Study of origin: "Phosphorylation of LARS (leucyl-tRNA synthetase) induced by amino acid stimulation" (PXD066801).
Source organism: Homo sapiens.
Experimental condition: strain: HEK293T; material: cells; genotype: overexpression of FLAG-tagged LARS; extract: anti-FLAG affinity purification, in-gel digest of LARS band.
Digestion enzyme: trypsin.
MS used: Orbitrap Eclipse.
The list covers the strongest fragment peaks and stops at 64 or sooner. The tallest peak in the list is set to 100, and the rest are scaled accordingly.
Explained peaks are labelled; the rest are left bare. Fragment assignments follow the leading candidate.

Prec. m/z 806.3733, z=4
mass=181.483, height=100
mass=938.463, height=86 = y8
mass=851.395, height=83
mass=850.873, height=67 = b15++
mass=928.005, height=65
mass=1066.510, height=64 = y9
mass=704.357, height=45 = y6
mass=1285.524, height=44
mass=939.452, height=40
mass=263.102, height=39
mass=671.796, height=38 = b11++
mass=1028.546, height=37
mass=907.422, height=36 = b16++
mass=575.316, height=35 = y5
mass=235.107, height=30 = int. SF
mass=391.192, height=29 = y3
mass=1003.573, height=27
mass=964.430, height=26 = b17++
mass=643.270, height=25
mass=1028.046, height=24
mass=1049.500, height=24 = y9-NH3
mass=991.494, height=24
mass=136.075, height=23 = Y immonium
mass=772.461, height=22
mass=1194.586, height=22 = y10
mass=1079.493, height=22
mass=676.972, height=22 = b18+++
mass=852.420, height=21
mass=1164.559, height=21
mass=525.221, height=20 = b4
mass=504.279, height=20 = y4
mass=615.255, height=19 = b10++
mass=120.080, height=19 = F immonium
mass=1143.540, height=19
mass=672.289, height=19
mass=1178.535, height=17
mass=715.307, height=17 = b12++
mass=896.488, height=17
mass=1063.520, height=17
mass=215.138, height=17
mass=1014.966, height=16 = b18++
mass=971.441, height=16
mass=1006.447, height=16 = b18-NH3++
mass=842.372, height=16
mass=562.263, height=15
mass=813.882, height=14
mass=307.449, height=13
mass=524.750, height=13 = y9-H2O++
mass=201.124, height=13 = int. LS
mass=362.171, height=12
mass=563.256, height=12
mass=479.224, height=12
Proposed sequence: YHSHPGFGC[+57.0215]WLSGVDINTQQSFEALSER (99%)
Elemental formula: C142H204N40O45S | Precursor mass error: +0.5 ppm | Matched intensity: 46% | Backbone bonds with an ion: 14 of 27 | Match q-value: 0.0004 | Species: Homo sapiens | Neutral mass: 3221.464 Da | Residues the ladder does not order: Y1-H4, P5-W10, G13-D15, S21-F22, S26-R28